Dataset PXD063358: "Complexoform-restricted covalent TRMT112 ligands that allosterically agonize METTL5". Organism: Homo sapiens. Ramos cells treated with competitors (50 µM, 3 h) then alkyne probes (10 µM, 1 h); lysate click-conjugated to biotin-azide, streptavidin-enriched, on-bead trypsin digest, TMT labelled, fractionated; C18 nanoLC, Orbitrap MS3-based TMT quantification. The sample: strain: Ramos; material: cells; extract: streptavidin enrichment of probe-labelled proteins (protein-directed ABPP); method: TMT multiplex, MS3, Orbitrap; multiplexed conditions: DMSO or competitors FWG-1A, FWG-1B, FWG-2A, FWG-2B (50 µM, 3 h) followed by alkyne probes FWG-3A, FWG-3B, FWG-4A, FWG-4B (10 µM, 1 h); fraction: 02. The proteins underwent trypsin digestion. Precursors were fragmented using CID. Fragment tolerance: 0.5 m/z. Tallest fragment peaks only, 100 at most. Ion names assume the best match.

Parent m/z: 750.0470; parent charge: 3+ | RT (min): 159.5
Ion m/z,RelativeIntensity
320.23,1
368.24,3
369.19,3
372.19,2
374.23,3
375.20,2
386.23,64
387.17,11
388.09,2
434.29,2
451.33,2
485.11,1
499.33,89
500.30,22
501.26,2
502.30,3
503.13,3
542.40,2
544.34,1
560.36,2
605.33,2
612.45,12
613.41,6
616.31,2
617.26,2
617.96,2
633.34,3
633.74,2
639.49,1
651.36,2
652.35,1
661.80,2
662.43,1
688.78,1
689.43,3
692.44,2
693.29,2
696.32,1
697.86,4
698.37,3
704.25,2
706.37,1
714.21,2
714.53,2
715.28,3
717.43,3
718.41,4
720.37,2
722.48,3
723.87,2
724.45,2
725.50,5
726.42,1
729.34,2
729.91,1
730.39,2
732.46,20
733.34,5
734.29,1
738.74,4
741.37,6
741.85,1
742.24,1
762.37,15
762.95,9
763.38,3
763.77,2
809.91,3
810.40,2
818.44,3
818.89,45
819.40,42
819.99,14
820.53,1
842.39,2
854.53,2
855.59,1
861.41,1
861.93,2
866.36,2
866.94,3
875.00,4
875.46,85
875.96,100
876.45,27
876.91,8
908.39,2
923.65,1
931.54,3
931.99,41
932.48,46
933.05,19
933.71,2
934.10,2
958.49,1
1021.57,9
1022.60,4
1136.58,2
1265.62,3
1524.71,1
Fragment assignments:
386.23 → y3
499.33 → y4
612.45 → y5
725.50 → y6
854.53 → y7
434.29 → b1
692.44 → b4
1021.57 → b7
1136.58 → b8
1265.62 → b9
633.34 → b9^2
697.86 → b10^2
762.37 → b11^2
818.89 → b12^2
875.46 → b13^2
931.99 → b14^2
368.24 → y3-H2O
809.91 → b12-H2O^2
387.17 → y3+i
500.30 → y4+i
613.41 → y5+i
726.42 → y6+i
855.59 → y7+i
1022.60 → b7+i
Peptide candidates:
1) (tmtpro)-ESGNDTIDEEELILPNR (prob. 0.99)
Mods: a TMTpro tag on the N-terminus | Monoisotopic mass: 2247.1191 Da | Precursor mass error: +0.0 ppm | Bonds covered: 10 of 16 | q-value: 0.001